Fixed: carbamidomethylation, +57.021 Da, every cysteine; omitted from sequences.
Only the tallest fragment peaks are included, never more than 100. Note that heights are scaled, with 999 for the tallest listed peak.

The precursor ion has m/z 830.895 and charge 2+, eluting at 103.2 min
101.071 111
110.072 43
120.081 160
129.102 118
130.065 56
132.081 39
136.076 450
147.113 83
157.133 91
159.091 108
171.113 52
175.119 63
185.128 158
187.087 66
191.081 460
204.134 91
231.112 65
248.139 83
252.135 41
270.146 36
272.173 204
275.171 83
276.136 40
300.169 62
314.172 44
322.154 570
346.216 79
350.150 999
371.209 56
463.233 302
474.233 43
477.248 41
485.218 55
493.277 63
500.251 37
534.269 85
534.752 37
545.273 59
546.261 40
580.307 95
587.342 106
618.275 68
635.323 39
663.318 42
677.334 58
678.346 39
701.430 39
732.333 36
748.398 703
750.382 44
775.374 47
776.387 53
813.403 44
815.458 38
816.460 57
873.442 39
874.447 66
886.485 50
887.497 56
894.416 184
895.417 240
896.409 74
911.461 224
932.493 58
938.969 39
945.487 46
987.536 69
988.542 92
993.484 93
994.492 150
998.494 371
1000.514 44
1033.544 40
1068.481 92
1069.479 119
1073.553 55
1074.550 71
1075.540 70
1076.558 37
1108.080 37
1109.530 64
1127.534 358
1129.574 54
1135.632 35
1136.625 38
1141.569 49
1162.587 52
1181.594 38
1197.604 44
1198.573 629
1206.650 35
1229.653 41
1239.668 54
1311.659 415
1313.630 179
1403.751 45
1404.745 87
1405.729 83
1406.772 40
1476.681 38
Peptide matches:
1) YWLAESYPASFAAGK [90%]
Mods: none | Elemental formula: C80H109N17O22 | Explained intensity: 57% | Bond coverage: 11 of 14 | Residues the ladder does not order: Y1-W2, P8-A9, F11-A12
Peak annotations: 147.11 y1, 204.13 y2, 275.17 y3, 493.28 y5, 580.31 y6, 748.40 y8, 911.46 y9, 998.49 y10, 1127.53 y11, 1198.57 y12, 1311.66 y13, 350.15 b2, 463.23 b3, 534.27 b4, 663.32 b5, 129.10 y1-H2O, 1109.53 y11-H2O, 732.33 b6-H2O, 322.15 a2, 635.32 a5, 157.13 LA-CO internal, 185.13 LA internal, 300.17 WL internal, 314.17 LAE internal, 371.21 WLA internal, 474.23 PASFA internal, 500.25 WLAE internal, 545.27 PASFAA internal, 120.08 imm. F, 136.08 imm. Y, 159.09 imm. W

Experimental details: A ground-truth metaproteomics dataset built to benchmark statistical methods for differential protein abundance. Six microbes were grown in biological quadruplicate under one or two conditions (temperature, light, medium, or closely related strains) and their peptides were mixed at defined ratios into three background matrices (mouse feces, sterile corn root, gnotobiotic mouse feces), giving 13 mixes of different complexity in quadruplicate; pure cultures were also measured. Peptides were generated by digestion with trypsin. How were the spectra acquired? On Orbitrap Exploris 480, using HCD.